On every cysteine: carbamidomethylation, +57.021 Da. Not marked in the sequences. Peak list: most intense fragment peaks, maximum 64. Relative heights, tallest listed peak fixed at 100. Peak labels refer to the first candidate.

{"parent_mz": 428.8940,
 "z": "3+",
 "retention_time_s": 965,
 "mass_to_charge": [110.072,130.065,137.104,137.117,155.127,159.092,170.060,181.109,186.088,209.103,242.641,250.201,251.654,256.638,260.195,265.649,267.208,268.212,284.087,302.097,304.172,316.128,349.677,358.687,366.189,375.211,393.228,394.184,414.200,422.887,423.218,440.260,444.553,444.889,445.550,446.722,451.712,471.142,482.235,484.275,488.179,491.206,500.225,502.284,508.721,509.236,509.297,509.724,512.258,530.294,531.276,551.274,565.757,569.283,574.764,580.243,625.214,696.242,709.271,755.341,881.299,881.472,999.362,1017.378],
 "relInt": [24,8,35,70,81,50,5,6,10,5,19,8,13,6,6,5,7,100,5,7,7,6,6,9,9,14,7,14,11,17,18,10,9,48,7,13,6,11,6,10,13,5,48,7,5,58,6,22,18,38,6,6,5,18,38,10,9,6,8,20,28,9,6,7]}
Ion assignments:
155.13,y1
268.21,y2
440.26,y4
569.28,y5
446.72,y7++
482.24,y8++
574.76,y10++
393.23,b4
530.29,b5
265.65,b5++
358.69,b6++
423.22,b7++
451.71,b8++
509.24,b9++
565.76,b10++
137.12,y1-H2O
250.20,y2-H2O
551.27,y5-H2O
375.21,b4-H2O
256.64,b5-H2O++
349.68,b6-H2O++
414.20,b7-H2O++
500.23,b9-H2O++
422.89,precursor-H2O+++
181.11,internal-AH-CO
186.09,internal-GQ
209.10,internal-AH
284.09,internal-EGD-H2O
302.10,internal-EGD
316.13,internal-WE
394.18,internal-GQAH
488.18,internal-WEGD
110.07,H immonium
159.09,W immonium
Rank 1: K(+8)GQAHWEGDIK(+8)
How sure: very strong
Modified residues: a heavy SILAC label on K1 and a heavy SILAC label on K11
Chemical formula: C44[13C]12H85N13[15N]4O17
Precursor error: +0.7 ppm
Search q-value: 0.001
Measured neutral mass: 1283.660 Da
Order taken from the database: G2-Q3

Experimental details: Taxonomy: Escherichia coli. For digestion, trypsin was used. Data were collected with HCD fragmentation on LTQ Orbitrap Elite.